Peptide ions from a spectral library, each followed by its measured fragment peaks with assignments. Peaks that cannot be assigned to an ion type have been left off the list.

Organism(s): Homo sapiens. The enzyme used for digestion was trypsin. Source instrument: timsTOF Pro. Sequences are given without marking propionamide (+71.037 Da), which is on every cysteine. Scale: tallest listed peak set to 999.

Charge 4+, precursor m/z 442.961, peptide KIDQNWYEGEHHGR
[232.143 96] (y2)
[253.635 110] (y4++)
[352.172 68] (y3-NH3)
[357.213 61] (b3)
[369.201 726] (y3)
[402.182 130] (y7-H2O++)
[485.278 55] (b4)
[506.259 238] (y4)
[582.284 187] (b5-NH3)
[585.767 75] (y9++)
[599.315 138] (b5)
[635.296 51] (y5)
[692.323 999] (y6)
[821.361 283] (y7)
[984.436 620] (y8)
Chance of being right: 99%

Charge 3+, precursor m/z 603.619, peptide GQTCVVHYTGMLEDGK
[402.175 38] (internal HYT)
[448.204 75] (y4)
[561.285 131] (y5)
[625.301 111] (y11++)
[692.325 47] (y6)
[731.339 42] (y7-H2O)
[749.351 331] (y7)
[850.396 208] (y8)
[1013.459 143] (y9)
[1150.516 438] (y10)
[1249.573 46] (y11)
[1348.657 244] (y12)
[1504.692 124] (y13-H2O)
[1522.701 593] (y13)
[1623.744 999] (y14)
[1733.788 87] (y15-H2O)
Chance of being right: 99%